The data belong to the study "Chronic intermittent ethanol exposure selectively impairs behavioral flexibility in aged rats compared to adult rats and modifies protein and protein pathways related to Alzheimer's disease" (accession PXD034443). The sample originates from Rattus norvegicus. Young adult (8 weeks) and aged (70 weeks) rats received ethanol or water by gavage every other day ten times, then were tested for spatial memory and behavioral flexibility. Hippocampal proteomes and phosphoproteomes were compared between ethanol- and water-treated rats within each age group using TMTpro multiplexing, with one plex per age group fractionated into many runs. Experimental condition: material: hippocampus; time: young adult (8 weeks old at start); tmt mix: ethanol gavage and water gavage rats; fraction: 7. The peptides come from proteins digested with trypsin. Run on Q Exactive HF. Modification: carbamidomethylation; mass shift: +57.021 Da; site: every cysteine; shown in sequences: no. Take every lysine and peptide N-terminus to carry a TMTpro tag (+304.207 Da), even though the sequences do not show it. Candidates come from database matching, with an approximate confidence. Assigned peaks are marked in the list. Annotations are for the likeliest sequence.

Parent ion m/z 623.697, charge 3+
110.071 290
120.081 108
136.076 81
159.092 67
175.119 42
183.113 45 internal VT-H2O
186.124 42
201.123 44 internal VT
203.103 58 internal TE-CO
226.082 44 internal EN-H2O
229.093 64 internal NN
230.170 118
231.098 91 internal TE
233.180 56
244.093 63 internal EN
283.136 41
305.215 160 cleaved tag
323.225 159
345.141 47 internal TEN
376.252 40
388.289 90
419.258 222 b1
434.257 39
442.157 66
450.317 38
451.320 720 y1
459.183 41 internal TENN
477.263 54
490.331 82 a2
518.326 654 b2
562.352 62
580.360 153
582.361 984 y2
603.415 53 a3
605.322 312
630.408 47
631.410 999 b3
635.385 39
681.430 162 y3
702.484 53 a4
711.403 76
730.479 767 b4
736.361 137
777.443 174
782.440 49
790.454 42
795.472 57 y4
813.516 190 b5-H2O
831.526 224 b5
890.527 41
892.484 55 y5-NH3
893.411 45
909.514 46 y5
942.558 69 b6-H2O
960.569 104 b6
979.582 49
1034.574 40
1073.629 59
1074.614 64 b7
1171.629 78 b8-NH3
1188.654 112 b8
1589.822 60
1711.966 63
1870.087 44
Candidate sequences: {"NVLVTENNVMK": "99%"}
Modified residues: only the fixed ones; Calculated mass: 1868.0687 Da; Share of listed intensity explained: 69%; Backbone bonds with an ion: 10 of 10; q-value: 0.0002; Observed mass: 1868.069 Da; Order taken from the database: none